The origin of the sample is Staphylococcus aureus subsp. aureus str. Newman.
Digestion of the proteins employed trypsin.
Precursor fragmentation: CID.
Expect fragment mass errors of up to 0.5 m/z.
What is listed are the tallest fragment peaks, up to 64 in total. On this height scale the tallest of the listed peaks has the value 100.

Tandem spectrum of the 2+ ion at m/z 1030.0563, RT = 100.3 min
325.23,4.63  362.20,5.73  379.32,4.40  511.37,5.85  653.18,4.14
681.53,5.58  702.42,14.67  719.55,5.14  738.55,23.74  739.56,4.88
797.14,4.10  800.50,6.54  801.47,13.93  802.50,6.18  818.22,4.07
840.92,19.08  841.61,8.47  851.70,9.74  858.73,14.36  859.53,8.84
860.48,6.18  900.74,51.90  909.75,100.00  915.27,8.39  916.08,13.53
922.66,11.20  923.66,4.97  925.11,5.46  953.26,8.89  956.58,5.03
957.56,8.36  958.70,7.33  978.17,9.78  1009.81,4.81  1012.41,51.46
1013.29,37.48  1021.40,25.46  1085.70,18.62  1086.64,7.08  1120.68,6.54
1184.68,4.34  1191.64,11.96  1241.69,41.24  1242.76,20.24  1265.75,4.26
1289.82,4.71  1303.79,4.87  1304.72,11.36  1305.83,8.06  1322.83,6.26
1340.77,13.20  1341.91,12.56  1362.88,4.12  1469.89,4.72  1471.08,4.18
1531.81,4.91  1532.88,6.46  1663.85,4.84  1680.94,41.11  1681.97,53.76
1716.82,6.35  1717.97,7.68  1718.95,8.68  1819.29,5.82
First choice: QLHPNEVGVYALGGLGEIGK[+8.0142] [almost certain]
Formula: C86[13C]6H147N23[15N]2O28
Monoisotopic mass: 2058.0989 Da
Matched intensity: 68%
Bond coverage: 14 of 19
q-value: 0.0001
Organism: Staphylococcus aureus
Order not fixed by the main ion series: Q1-L2, P4-N5, G14-L15, G16-E17, I18-G19
What each peak is: 325.23: y3 +IGK[+8.0142], 511.37: y5 +GE, 681.53: y7 +GL, 738.55: y8 +G, 851.70: y9 +L, 922.66: y10 +A, 1085.70: y11 +Y, 1184.68: y12 +V, 1241.69: y13 +G, 1340.77: y14 +V, 1469.89: y15 +E, 1680.94: y17 +PN, 840.92: y17²⁺, 909.75: y18²⁺ +H, 379.32: b3 +QLH, 719.55: b6 +PNE, 953.26: b19²⁺, 1322.83: y14-H2O, 900.74: y18-H2O²⁺, 362.20: b3-NH3, 702.42: b6-NH3, 800.50: b7-H2O, 801.47: b7-NH3, 956.58: b9-H2O, 957.56: b9-NH3, 1120.68: b10-NH3, 1191.64: b11-NH3, 1303.79: b12-H2O, 1304.72: b12-NH3, 1531.81: b15-NH3, 1716.82: b17-H2O, 1717.97: b17-NH3, 1021.40: precursor-H2O²⁺, 739.56: y8+i, 802.50: b7-NH3+i, 923.66: y10+i, 1086.64: y11+i, 1242.76: y13+i, 1305.83: b12-NH3+i, 1341.91: y14+i, 1471.08: y15+i, 1718.95: b17-NH3+i